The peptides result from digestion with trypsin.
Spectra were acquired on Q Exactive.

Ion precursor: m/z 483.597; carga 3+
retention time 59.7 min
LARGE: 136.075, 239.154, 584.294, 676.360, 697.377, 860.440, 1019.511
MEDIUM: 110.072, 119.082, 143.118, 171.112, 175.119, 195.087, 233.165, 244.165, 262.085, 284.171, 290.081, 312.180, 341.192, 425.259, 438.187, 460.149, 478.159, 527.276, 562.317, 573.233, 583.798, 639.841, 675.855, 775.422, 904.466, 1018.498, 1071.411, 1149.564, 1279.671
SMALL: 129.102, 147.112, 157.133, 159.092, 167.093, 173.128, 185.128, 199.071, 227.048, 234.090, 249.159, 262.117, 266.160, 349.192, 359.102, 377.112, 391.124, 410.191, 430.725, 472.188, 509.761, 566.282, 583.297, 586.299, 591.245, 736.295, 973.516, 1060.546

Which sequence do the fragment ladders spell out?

With m/z 483.597 and charge 3+, the precursor has a neutral mass of 1447.769 Da.

From the C-terminus, the y series, with water plus one proton (19.018) as its origin:
y1 175.119: +156.101 = R
y2 312.180: +137.061 = H
y3 425.259: +113.079 = L/I
y4 562.317: +137.058 = H
y5 676.360: +114.043 = N
y6 775.422: +99.062 = V
y7 904.466: +129.044 = E
y8 1018.498: +114.032 = N
Going from the last y ion to the whole peptide (MH+): 430.28 = a stretch of undetermined residues

Partial sequence: {430.28}NEVNHLHR. L is written for L/I.

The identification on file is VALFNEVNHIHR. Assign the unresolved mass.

430.28 Da is VALF, whose residues add up to 430.258.
The whole peptide comes to 1447.768 Da, against 1447.769 measured.

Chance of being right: 99%
Ions assigned: 110.072: immonium H | 143.118: a2 | 171.112: b2 | 175.119: y1 | 312.180: y2 | 425.259: y3 | 509.761: y8²⁺ | 562.317: y4 | 583.297: y9²⁺ | 639.841: y10²⁺ | 676.360: y5 | 775.422: y6 | 904.466: y7 | 1018.498: y8
Probably co-isolated: TC[Carbamidomethyl]ESIYLGWGHK (3+), giving 147.112: y1 | 262.085: b2 | 284.171: y2 | 341.192: y3 | 391.124: b3 | 478.159: b4 | 584.294: y5 | 591.245: b5 | 697.377: y6 | 860.440: y7 | 973.516: y8 | 1060.546: y9